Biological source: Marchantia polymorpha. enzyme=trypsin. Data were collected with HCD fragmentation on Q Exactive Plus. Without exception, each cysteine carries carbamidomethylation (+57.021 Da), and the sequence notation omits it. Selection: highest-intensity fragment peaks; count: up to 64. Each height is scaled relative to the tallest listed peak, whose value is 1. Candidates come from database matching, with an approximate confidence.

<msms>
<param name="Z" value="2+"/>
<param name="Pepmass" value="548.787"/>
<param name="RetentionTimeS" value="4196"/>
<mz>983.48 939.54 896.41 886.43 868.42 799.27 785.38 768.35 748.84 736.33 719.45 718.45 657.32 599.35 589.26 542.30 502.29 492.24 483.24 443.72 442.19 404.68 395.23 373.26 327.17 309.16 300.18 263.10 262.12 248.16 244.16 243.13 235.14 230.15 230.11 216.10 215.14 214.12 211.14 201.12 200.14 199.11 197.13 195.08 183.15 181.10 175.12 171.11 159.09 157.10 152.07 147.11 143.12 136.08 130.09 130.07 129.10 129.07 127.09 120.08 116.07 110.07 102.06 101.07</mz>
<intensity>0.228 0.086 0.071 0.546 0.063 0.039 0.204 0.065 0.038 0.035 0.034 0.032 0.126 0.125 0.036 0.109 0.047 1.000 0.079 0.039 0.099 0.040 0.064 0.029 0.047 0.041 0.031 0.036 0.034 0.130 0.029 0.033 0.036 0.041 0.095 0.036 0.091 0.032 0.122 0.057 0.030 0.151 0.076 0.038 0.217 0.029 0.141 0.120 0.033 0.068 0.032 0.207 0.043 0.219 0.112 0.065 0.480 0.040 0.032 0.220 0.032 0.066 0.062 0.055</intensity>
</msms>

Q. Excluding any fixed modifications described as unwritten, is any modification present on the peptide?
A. No, none to report.

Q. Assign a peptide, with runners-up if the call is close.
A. LPTQDFFTK
Est. probability: 99%
Other contenders: nothing close

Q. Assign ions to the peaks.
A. 101.07 -> imm Q | 120.08 -> imm F | 129.10 -> y1-H2O | 130.09 -> y1-NH3 | 147.11 -> y1 | 171.11 -> PT-CO internal | 181.10 -> PT-H2O internal | 183.15 -> a2 | 199.11 -> PT internal | 211.14 -> b2 | 230.11 -> TQ internal | 230.15 -> y2-H2O | 248.16 -> y2 | 263.10 -> DF internal | 309.16 -> PTQ-H2O internal | 327.17 -> PTQ internal | 395.23 -> y3 | 442.19 -> PTQD internal | 443.72 -> y7²⁺ | 483.24 -> y8-H2O²⁺ | 492.24 -> y8²⁺ | 542.30 -> y4 | 589.26 -> PTQDF internal | 657.32 -> y5 | 736.33 -> PTQDFF internal | 768.35 -> y6-NH3 | 785.38 -> y6 | 868.42 -> y7-H2O | 886.43 -> y7 | 983.48 -> y8

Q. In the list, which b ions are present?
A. b2.

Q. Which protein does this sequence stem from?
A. Beta-carotene isomerase D27-like C-terminal domain-containing protein (AXG93_3457s1220, A0A176W1W2), residues 204 to 212 (other genes whose proteins hold it: 1).